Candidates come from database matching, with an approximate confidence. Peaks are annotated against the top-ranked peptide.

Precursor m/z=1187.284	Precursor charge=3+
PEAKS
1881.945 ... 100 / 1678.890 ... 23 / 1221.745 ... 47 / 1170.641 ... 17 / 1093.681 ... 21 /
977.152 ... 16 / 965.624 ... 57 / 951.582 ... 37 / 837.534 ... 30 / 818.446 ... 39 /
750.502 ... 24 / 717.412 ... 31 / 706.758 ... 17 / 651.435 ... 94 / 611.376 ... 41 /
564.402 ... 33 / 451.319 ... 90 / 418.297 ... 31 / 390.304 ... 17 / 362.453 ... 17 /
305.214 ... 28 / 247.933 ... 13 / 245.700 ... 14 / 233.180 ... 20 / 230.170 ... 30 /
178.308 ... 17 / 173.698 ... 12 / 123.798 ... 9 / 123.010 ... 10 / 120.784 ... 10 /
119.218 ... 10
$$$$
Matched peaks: whole tag = 305.214, a1 = 390.304, b1 = 418.297, y1 = 451.319, y2 = 564.402, b5(2+) = 611.376, y3 = 651.435, b7(2+) = 717.412, y4 = 750.502, b9(2+) = 818.446, y5 = 837.534, y6 = 951.582, b3 = 965.624, b4 = 1093.681, b5 = 1221.745, y14 = 1678.890, b11 = 1881.945
Sequence: [+304.2071]-IK[+304.2071]DQQPDSDMDPNSSGEGVNSVSIK[+304.2071]
Estimated confidence: very strong
Chemical formula: C131[13C]21H250N34[15N]6O54S; Explained intensity: 78%; Bond coverage: 13 of 24; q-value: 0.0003; Organism: Mus musculus; Order not shown by the fragments: K2-D3, P6-D7, S8-D9, M10-D11, P12-V19

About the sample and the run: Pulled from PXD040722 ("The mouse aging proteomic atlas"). Source organism: Mus musculus. The peptides come from proteins digested with trypsin. Analysis was carried out on Orbitrap Fusion Lumos.